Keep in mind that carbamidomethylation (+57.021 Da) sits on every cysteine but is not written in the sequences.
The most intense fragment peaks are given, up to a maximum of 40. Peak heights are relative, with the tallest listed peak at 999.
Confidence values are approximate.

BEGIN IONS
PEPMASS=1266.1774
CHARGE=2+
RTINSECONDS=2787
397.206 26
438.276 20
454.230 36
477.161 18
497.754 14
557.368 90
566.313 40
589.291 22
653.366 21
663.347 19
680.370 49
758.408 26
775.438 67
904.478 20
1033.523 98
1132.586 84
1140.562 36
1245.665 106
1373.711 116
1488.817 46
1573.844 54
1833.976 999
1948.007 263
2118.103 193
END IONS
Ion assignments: [(557.368, "y5"), (775.438, "y6 +W(diox)"), (904.478, "y7 +E"), (1033.523, "y8 +E"), (1132.586, "y9 +V"), (1245.665, "y10 +L"), (1373.711, "y11 +Q"), (1573.844, "y13 +SI"), (1833.976, "y15 +PY"), (1948.007, "y16 +N"), (2118.103, "y18 +GL"), (758.408, "y6-NH3"), (397.206, "b4-NH3"), (454.230, "b5-NH3"), (680.370, "b7-H2O"), (477.161, "internal EEW(diox)")]
Sequence: QTLAGLNPYSIQLVEEW(diox)PLISK (0.90)
Modified residues: dioxidation on W17; Precursor mass error: +3.3 ppm; Bonds covered: 11 of 21; Neutral mass: 2530.340 Da; Order not shown by the fragments: Q1-A4, G5-L6, P8-Y9, S10-I11, P18-K22

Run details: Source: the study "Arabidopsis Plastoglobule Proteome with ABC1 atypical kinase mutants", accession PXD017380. The sample was taken from Arabidopsis thaliana. Experimental condition: strain: Col-0; time: 2.5 weeks growth; medium: soil, 16 hour photoperiod. Digestion protease: trypsin. The instrument in this experiment was Q Exactive.